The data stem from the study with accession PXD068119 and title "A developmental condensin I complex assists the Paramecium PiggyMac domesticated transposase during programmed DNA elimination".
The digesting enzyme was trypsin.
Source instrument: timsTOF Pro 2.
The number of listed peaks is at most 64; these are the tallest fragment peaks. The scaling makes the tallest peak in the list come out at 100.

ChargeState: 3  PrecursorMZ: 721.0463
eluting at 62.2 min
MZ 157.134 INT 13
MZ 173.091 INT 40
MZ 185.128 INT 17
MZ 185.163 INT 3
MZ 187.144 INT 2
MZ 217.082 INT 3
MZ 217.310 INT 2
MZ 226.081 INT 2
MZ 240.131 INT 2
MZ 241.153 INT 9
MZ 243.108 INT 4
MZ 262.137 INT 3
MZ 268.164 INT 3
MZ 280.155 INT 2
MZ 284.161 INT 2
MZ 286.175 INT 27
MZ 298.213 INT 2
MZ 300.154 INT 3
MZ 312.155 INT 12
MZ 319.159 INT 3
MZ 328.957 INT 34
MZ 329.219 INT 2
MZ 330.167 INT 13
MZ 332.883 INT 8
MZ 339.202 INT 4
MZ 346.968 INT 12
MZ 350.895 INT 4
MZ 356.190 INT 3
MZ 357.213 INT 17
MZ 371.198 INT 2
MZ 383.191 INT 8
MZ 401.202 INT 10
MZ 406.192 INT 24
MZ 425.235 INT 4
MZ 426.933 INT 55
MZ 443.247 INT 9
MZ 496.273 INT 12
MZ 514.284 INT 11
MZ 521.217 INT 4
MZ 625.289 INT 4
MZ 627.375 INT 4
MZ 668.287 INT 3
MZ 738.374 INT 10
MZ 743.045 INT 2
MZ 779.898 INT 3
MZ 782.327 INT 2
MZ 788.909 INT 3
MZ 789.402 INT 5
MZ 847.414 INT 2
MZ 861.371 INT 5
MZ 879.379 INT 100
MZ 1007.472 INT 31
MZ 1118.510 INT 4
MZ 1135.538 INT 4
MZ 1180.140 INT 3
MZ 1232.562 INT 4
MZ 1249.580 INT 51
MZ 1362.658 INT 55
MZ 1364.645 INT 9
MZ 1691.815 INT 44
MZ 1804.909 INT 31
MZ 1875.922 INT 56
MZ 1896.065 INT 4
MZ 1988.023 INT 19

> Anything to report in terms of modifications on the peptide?
Nope.

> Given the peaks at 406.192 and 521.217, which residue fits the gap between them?
gap=115.025; residue=aspartate (D); residue mass=115.027

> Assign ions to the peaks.
int(AI-28)	157.134
b2	173.091
int(AI)	185.128
int(DT)	217.082
int(NQ)	243.108
y2	262.137
b3-18	268.164
b3	286.175
int(IAI)	298.213
int(AID)	300.154
int(IDT-18)	312.155
y3	319.159
a4	329.219
int(IDT)	330.167
b4-18	339.202
int(INQ)	356.190
b4	357.213
int(AIDT)	401.202
y4	406.192
int(IDTI)	443.247
y5	521.217
y11^2+	625.289
y6	668.287
y13^2+	738.374
y14-18^2+	779.898
y7	782.327
y8-18	861.371
y8	879.379
y9	1007.472
y10-17	1118.510
y10	1135.538
y11-17	1232.562
y11	1249.580
y12	1362.658
y15	1691.815
y16	1804.909
y17	1875.922

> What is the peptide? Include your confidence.
TAIAIDTIINQKPNFDSGDK
Confidence: 99%
Lower-ranked matches: none close

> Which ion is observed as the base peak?
It is y8 at m/z 879.379: the last 8 residues (PNFDSGDK), charge 1+.